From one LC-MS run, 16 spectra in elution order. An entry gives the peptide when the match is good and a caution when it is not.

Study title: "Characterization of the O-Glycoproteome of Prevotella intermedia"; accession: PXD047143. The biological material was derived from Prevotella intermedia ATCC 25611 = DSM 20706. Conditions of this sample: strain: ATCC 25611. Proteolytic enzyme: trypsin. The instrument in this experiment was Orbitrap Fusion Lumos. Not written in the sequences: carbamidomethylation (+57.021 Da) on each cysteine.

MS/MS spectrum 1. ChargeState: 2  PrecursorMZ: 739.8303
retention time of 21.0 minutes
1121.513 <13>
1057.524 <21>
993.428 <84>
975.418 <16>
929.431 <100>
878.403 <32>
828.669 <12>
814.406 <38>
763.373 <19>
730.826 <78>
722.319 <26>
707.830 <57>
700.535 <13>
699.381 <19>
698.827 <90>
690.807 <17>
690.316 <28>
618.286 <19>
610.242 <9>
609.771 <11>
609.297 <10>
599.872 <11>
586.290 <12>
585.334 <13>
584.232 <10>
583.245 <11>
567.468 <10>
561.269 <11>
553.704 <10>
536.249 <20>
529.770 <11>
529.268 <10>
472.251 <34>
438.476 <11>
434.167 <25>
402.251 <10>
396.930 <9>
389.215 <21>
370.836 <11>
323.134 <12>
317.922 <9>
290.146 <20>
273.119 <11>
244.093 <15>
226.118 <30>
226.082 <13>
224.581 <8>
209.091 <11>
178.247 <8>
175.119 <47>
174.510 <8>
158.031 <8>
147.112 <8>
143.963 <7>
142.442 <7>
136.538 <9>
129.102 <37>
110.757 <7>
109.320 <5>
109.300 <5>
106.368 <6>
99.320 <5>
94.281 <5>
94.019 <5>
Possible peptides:
1. ENNKDDNIM(ox)VDR	0.99
Peak annotations: y1 (175.119) | b2-H2O (226.082) | b2 (244.093) | y2-NH3 (273.119) | y2 (290.146) | y3 (389.215) | y4-CH4SO (472.251) | y9-CH4SO++ (529.268) | y9-CH4SO++ M+1 (529.770) | y4 (536.249) | y9++ (561.269) | b5-H2O (583.245) | b5-NH3 (584.232) | y5-CH4SO (585.334) | y10-CH4SO++ (586.290) | y10-NH3++ (609.771) | y10++ (618.286) | y6-CH4SO (699.381) | p-CH4SO++ (707.830) | p-H2O++ (730.826) | y6 (763.373) | y7-CH4SO (814.406) | y7 (878.403) | y8-CH4SO (929.431) | y8-H2O (975.418) | y8 (993.428) | y9-CH4SO (1057.524)

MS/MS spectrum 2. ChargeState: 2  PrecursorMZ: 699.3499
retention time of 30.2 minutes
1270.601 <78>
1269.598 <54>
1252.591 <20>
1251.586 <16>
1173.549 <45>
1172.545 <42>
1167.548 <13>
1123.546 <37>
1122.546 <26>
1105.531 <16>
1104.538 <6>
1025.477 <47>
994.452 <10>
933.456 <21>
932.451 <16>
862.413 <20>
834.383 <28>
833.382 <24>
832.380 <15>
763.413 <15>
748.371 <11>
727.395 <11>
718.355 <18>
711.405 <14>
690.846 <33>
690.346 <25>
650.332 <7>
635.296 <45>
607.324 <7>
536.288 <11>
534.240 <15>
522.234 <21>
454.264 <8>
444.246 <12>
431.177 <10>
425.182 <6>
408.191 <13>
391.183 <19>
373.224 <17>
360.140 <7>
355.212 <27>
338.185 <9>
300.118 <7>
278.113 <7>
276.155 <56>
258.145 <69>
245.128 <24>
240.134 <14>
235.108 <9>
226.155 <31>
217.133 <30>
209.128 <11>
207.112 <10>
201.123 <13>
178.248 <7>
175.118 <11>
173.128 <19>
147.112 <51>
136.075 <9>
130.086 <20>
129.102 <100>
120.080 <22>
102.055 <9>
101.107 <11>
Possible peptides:
1. KPFYNITE(me)DEK	0.90
Peak annotations: a1 (101.107) | immonium E (102.055) | immonium F (120.080) | y1-H2O (129.102) | y1-NH3 (130.086) | immonium Y (136.075) | y1 (147.112) | b2-NH3 (209.128) | internal PF-CO (217.133) | b2 (226.155) | internal PF (245.128) | y2-H2O (258.145) | y2 (276.155) | internal YN (278.113) | b3-H2O (355.212) | internal TE(me)D (360.140) | b3 (373.224) | y3 (391.183) | internal PFY (408.191) | internal FYN (425.182) | internal PFYN (522.234) | y4 (534.240) | b4 (536.288) | b5 (650.332) | p-H2O++ (690.346) | p-H2O++ M+1 (690.846) | y6 (748.371) | b6 (763.413) | y7 (862.413) | y8 (1025.477) | b9-H2O (1104.538) | b9 (1122.546) | y9 (1172.545) | y9 M+1 (1173.549) | b10 (1251.586) | b10 M+1 (1252.591) | y10 (1269.598) | y10 M+1 (1270.601)

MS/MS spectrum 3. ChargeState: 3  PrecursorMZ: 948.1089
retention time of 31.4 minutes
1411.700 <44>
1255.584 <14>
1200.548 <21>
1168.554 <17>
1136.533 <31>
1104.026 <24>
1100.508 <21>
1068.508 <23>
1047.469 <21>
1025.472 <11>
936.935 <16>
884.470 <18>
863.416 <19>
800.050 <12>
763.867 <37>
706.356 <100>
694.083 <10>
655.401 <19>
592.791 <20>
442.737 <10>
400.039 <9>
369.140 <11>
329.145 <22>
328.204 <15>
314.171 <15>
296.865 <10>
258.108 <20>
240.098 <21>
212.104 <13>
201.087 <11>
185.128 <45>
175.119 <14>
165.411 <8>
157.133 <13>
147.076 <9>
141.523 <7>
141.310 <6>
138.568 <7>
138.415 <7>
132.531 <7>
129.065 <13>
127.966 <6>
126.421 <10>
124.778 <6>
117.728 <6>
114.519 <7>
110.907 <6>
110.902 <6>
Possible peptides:
1. QAEQEAAQQMAQN(deam)GGINADNDNPLRR isolated at M+2	0.80
Peak annotations: y1 (175.119) | y5++ (328.204) | b3 (329.145) | y7++ (442.737) | y10++ (592.791) | y5 (655.401) | y13++ (706.356) | y14++ (763.867) | y16++ (863.416) | y7 (884.470) | y13 (1411.700)

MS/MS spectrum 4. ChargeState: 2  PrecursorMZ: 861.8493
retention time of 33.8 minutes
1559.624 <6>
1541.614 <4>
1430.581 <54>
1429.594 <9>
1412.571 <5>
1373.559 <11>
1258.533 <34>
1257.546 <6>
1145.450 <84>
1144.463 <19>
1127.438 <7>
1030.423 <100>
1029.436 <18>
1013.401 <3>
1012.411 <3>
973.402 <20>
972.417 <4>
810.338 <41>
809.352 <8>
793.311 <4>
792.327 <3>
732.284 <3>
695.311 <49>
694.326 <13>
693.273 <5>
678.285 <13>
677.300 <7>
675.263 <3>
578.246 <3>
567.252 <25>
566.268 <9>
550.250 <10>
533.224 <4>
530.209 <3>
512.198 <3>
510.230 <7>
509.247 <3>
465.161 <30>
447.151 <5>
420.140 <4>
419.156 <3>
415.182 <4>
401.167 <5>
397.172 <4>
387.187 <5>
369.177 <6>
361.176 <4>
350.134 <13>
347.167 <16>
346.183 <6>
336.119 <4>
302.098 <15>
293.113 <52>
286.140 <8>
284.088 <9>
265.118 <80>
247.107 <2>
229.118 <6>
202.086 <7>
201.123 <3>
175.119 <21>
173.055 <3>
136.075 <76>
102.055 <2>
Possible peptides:
1. YEGDLDGYDQGYGN(deam)R	0.95
Peak annotations: immonium E (102.055) | immonium Y (136.075) | internal GD (173.055) | y1 (175.119) | internal DL-CO (201.123) | internal DL (229.118) | a2 (265.118) | internal EGD-H2O (284.088) | internal GDL (286.140) | b2 (293.113) | internal EGD (302.098) | internal DGY (336.119) | y3 (347.167) | b3 (350.134) | internal GDLD (401.167) | internal EGDL (415.182) | b4-H2O (447.151) | b4 (465.161) | y4 (510.230) | a5 (550.250) | y5 (567.252) | b5 (578.246) | b6-H2O (675.263) | y6-NH3 (678.285) | b6 (693.273) | y6 (695.311) | b7-H2O (732.284) | y7-H2O (792.327) | y7-NH3 (793.311) | y7 (810.338) | y8 (973.402) | y9-H2O (1012.411) | y9-NH3 (1013.401) | y9 (1030.423) | y10-H2O (1127.438) | y10 (1145.450) | y11 (1258.533) | y12 (1373.559) | y13-H2O (1412.571) | y13 (1430.581) | y14-H2O (1541.614) | y14 (1559.624)

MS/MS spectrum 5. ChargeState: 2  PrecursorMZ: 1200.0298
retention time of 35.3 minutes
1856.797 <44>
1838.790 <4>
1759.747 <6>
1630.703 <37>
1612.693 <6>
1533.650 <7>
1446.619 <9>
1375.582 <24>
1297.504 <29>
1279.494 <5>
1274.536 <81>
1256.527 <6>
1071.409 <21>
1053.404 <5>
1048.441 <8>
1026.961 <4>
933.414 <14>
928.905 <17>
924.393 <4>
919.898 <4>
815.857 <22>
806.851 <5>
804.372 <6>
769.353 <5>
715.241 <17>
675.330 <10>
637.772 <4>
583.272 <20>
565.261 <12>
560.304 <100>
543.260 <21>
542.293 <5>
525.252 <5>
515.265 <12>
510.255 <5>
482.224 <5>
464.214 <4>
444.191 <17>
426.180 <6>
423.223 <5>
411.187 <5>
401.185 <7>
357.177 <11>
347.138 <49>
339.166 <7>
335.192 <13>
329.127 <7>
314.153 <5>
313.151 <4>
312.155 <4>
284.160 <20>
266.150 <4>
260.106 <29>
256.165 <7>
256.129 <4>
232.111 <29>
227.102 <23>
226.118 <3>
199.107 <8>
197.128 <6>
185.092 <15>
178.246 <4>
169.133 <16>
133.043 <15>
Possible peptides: no peptide assigned

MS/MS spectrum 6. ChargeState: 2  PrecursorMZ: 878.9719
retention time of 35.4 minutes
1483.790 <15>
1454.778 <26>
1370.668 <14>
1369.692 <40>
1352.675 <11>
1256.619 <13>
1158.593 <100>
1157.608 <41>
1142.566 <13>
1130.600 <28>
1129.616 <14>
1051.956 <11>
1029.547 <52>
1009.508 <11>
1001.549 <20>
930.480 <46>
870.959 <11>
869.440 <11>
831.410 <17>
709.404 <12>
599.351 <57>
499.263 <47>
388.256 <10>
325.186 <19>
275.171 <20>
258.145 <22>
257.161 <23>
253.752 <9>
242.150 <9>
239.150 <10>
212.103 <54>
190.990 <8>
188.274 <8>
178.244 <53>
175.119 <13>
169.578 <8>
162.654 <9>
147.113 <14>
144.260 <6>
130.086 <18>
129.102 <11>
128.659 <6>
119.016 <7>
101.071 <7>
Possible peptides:
1. NRIDQFGVVQ(deam)PNIQK	0.90
2. NRIDQFGVVQPNIQK isolated at M+1	0.05
The extra dalton could be deamidation or an isotope peak.
Peak annotations, taking the likeliest candidate: immonium Q (101.071) | y1-H2O (129.102) | y1-NH3 (130.086) | y1 (147.113) | internal PN (212.103) | internal IQ (242.150) | y2-H2O (257.161) | y2-NH3 (258.145) | y2 (275.171) | internal PNI (325.186) | y3 (388.256) | b4 (499.263) | y5 (599.351) | b7 (831.410) | b8 (930.480) | a9 (1001.549) | b9 (1029.547) | a10 (1130.600) | b10 (1158.593) | b12 (1369.692)

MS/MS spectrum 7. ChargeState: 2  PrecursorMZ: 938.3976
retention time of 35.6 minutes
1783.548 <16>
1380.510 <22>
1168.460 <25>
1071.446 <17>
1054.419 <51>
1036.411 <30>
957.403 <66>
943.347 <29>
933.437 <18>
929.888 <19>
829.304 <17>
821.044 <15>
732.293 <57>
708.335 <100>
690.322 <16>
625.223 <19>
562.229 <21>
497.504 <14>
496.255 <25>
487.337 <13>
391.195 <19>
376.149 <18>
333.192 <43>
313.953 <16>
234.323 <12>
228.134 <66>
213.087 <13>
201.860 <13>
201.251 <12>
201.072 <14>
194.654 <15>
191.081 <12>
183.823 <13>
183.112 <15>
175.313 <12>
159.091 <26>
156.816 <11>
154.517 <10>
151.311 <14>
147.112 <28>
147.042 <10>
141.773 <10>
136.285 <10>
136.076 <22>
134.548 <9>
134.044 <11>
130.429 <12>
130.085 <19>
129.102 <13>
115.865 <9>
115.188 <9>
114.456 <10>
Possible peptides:
1. LNYNNADNPQPDYWK, carrying an aluminium ion in place of three protons (+23.958 Da) at an undetermined site	0.90
Peak annotations: y1-H2O (129.102) | y1-NH3 (130.085) | immonium Y (136.076) | y1 (147.112) | immonium W (159.091) | internal PD (213.087) | b2 (228.134) | y2 (333.192) | internal PDY (376.149) | b3 (391.195) | y3 (496.255) | internal PDYW (562.229) | b6 (690.322) | y5 (708.335) | b7 (829.304) | p-NH3++ (929.888) | y7 (933.437) | b8 (943.347) | b10 (1168.460)

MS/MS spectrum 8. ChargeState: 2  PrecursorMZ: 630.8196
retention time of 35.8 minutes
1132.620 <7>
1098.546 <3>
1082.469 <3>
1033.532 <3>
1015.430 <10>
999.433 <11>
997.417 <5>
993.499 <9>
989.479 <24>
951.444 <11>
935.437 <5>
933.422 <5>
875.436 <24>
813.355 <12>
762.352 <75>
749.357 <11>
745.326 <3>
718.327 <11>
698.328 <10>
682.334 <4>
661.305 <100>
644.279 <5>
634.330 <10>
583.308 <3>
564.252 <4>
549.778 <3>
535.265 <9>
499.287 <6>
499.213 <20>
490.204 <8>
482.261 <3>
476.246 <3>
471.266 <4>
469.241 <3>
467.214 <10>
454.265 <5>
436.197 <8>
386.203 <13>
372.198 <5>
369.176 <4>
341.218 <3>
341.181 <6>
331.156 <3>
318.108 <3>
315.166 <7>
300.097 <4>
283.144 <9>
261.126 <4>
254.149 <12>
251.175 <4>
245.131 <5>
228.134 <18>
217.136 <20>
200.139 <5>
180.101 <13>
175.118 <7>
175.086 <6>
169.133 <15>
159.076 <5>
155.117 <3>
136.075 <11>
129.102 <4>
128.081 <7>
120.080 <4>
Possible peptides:
1. ASLNITPGW(diox)NR	0.85
Peak annotations: b2 (159.076) | y1 (175.118) | internal LN-CO (200.139) | internal LN (228.134) | b3-H2O (254.149) | internal SLN (315.166) | y5++ (331.156) | internal LNI (341.218) | b4-NH3 (369.176) | b4 (386.203) | b5-NH3 (482.261) | y3-NH3 (490.204) | b5 (499.287) | y4 (564.252) | b6-NH3 (583.308) | y5-NH3 (644.279) | y5 (661.305) | y6-NH3 (745.326) | y6 (762.352) | y7 (875.436) | y8 (989.479)

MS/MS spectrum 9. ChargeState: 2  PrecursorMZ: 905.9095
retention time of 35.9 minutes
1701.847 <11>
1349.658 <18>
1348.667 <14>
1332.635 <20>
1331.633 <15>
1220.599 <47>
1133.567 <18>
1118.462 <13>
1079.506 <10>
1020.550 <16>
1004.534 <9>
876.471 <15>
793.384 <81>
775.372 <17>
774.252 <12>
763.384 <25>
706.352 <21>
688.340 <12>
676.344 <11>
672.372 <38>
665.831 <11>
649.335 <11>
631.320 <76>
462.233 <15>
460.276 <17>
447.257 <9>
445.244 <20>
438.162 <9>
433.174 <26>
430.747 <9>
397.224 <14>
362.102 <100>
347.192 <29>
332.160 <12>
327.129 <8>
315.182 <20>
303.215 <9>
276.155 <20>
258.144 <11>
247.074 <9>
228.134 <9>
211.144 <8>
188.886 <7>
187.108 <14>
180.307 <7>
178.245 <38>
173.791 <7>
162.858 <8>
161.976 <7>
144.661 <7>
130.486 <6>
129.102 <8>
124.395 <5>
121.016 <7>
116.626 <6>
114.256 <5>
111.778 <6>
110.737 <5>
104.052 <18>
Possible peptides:
1. MDDVQ(deam)SEQLSSEIAEK isolated at M+1	0.55
2. MDDVQSEQLSSEIAEK isolated at M+2	0.35
The extra dalton could be deamidation or an isotope peak.
Peak annotations, taking the likeliest candidate: immonium M (104.052) | y1-H2O (129.102) | b2 (247.074) | y2-H2O (258.144) | y2 (276.155) | y3 (347.192) | b3 (362.102) | y4 (460.276) | y6 (676.344) | y7 (763.384) | y8 (876.471) | y9 (1004.534) | y10 (1133.567) | y11 (1220.599) | y12-H2O (1331.633) | y12-H2O M+1 (1332.635)

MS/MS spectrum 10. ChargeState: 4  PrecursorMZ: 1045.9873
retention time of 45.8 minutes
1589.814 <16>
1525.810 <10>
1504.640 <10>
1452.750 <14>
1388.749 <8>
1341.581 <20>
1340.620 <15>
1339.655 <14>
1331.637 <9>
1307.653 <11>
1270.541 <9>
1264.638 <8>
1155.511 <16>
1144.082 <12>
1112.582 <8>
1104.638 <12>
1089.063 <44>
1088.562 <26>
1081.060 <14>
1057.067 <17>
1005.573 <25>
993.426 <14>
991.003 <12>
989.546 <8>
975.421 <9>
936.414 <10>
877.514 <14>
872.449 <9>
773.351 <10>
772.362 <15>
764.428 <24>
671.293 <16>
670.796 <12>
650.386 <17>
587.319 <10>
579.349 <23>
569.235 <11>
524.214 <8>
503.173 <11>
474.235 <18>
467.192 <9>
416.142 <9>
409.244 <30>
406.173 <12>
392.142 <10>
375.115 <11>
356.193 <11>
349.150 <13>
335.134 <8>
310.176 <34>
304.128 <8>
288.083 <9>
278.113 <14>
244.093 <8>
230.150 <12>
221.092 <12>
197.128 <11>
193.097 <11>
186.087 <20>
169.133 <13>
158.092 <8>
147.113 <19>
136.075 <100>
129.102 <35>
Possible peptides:
1. TKN(deam)DGAGQYGYNAYSNGDQPVYNIHNSM(ox)VQLNAGIVYK	0.55
2. TKNDGAGQ(deam)YGYNAYSNGDQPVYNIHNSM(ox)VQLNAGIVYK	0.25
3. TKNDGAGQYGYN(deam)AYSNGDQPVYNIHNSM(ox)VQLNAGIVYK	0.05
The fragments leave the site open.
Peak annotations, taking the likeliest candidate: y1-H2O (129.102) | immonium Y (136.075) | y1 (147.113) | internal GQ-CO (158.092) | internal PV-CO (169.133) | internal GQ (186.087) | internal YG-CO (193.097) | internal PV (197.128) | internal YG (221.092) | b2 (230.150) | internal DQ (244.093) | internal YN (278.113) | internal N(deam)DG (288.083) | y2 (310.176) | internal GYN (335.134) | internal GQY (349.150) | internal QLN (356.193) | internal GQYG (406.173) | y3 (409.244) | internal PVYN (474.235) | y5 (579.349) | internal PVYNI (587.319) | y6 (650.386) | b13++ (671.293) | y7 (764.428) | b8 (773.351) | y8 (877.514) | b9 (936.414) | b10-H2O (975.421) | b10 (993.426) | y9 (1005.573) | y19++ (1088.562) | y19++ M+1 (1089.063) | y10 (1104.638) | y20-NH3++ (1144.082) | b12 (1270.541) | b13 (1341.581) | y13-CH4SO (1388.749) | y13 (1452.750) | b14 (1504.640) | y14-CH4SO (1525.810) | y14 (1589.814)

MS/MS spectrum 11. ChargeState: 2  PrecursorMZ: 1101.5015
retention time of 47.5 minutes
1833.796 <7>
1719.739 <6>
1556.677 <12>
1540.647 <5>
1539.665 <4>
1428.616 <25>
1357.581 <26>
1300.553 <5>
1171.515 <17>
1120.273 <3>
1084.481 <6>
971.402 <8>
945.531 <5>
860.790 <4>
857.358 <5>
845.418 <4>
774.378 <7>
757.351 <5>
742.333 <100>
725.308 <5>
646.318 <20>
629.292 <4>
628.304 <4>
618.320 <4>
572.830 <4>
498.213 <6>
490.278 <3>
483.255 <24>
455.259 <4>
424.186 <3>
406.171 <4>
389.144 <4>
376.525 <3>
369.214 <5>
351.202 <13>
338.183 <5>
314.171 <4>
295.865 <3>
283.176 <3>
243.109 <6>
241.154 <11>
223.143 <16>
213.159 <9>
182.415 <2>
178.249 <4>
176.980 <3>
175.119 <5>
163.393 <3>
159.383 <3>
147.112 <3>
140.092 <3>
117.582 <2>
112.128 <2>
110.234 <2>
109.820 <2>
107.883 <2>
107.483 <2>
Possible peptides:
1. (+26)-ITQNYQAGESLNDPFCYR	0.80
Peak annotations: y1 (175.119) | a2 (213.159) | b2-H2O (223.143) | b2 (241.154) | internal QN (243.109) | y2 (338.183) | b3-H2O (351.202) | b3 (369.214) | internal QNY (406.171) | a4 (455.259) | b4 (483.255) | y3 (498.213) | a5 (618.320) | b5-H2O (628.304) | b5-NH3 (629.292) | b5 (646.318) | y5-NH3 (725.308) | y5 (742.333) | b6-NH3 (757.351) | b6 (774.378) | b7 (845.418) | y6 (857.358) | y7 (971.402) | y8 (1084.481) | y9 (1171.515) | y10 (1300.553) | y11 (1357.581) | y12 (1428.616) | y13-NH3 (1539.665) | y13 (1556.677) | y14 (1719.739) | y15 (1833.796)

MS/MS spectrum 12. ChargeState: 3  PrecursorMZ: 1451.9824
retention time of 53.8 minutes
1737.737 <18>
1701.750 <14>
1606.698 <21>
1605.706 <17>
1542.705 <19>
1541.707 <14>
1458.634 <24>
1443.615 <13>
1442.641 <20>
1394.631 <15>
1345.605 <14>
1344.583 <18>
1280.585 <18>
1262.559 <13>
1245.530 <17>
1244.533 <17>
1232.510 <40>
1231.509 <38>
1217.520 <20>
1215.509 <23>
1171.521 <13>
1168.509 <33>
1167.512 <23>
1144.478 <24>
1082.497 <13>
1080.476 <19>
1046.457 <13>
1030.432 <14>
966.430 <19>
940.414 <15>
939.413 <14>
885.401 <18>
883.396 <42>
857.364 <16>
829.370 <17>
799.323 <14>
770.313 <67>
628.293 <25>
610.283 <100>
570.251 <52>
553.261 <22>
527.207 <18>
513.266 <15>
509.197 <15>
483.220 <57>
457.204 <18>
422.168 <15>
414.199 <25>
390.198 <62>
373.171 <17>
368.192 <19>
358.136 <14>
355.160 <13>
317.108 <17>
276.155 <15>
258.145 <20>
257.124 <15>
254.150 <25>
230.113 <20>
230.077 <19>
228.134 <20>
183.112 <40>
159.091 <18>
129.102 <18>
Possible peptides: no reliable match

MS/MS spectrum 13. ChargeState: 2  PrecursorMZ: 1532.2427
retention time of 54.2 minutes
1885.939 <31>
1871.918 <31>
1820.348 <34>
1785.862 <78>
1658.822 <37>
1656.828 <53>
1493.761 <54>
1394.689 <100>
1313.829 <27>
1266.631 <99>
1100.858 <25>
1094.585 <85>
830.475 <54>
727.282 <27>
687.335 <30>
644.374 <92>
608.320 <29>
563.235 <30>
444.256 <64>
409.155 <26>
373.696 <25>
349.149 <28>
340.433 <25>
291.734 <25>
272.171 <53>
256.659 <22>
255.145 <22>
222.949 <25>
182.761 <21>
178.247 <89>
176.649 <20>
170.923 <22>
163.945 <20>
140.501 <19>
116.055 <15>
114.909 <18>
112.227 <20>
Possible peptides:
1. GFSGIDIGM(ox)IGNVEYVQGDTYSVSITAPR isolated at M+1	0.90
Peak annotations: y2-NH3 (255.145) | y2 (272.171) | b4 (349.149) | y4 (444.256) | y6 (644.374) | y8 (830.475) | y10 (1094.585) | y12 (1266.631) | y13 (1394.689) | y14 (1493.761) | y15 (1656.828) | y16 (1785.862)

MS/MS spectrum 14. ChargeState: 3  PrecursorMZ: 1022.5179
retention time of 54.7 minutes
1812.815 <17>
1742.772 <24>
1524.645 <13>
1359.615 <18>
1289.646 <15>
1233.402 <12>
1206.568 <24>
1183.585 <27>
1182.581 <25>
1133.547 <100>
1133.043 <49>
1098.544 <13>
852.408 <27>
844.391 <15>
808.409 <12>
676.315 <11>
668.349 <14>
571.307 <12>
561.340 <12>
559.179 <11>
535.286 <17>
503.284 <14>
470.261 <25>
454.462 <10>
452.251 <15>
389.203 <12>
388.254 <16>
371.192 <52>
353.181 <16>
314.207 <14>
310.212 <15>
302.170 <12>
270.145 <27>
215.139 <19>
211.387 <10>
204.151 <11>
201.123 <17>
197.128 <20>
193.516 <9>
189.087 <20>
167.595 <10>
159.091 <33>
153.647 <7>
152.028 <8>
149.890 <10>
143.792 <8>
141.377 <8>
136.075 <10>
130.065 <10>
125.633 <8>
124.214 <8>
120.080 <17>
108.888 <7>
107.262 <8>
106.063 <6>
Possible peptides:
1. STVTVTIVPVLE(me)AGSHTCTFVFSDDLGAK	0.35
Peak annotations: immonium F (120.080) | b2 (189.087) | internal VP (197.128) | y2-NH3 (201.123) | internal TI (215.139) | b3-H2O (270.145) | internal TVT (302.170) | internal IVP (310.212) | internal VTI (314.207) | b4-H2O (371.192) | y4 (388.254) | b4 (389.203) | b5-H2O (470.261) | y5 (503.284) | b6-H2O (571.307) | y8 (852.408) | y10 (1098.544) | y21++ (1133.043) | y21++ M+1 (1133.547) | y22++ (1182.581) | y24++ (1289.646) | y12 (1359.615) | y17 (1812.815)

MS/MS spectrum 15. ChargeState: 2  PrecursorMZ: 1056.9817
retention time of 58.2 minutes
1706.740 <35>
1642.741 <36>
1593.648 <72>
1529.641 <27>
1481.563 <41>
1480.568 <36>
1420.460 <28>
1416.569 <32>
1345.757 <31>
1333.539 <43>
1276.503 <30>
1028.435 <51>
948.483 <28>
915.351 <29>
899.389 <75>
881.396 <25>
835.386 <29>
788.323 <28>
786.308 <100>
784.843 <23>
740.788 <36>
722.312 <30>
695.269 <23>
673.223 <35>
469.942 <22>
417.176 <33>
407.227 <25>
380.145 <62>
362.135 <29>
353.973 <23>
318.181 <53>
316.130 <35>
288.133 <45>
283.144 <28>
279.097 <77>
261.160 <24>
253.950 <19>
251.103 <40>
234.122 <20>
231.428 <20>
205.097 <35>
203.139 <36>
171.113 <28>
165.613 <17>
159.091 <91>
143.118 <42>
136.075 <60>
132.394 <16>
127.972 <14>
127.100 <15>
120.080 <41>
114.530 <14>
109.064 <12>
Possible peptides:
1. YDTWELTDDHGM(ox)LIFGIA	0.95
Peak annotations: immonium F (120.080) | immonium Y (136.075) | internal GI-CO (143.118) | immonium W (159.091) | internal GI (171.113) | y2 (203.139) | internal FG (205.097) | a2 (251.103) | internal IF (261.160) | b2 (279.097) | internal TW (288.133) | internal WE (316.130) | internal IFG (318.181) | b3-H2O (362.135) | b3 (380.145) | y4 (407.227) | internal TWE (417.176) | b5 (695.269) | b12++ (740.788) | b13-H2O++ (788.323) | b10 (1276.503) | b11 (1333.539) | b12-CH4SO (1416.569) | b12 (1480.568) | b12 M+1 (1481.563) | b13 (1593.648) | b14-CH4SO (1642.741) | b14 (1706.740)

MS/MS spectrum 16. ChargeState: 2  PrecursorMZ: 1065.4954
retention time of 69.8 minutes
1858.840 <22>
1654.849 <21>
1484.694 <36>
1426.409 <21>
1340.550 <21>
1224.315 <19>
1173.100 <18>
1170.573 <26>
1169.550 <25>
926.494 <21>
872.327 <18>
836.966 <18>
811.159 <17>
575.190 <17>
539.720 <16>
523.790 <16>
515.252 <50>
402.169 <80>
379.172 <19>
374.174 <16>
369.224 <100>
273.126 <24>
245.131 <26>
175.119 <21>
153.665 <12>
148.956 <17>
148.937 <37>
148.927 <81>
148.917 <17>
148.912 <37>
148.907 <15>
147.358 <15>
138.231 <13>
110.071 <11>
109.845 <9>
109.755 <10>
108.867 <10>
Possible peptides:
1. (ac)-VMELMDTVDEWIQEPPR	0.85
Peak annotations: y1 (175.119) | a2 (245.131) | b2 (273.126) | y3 (369.224) | a3 (374.174) | b3 (402.169) | b4 (515.252) | y9 (1169.550) | y12 (1484.694) | b15 (1858.840)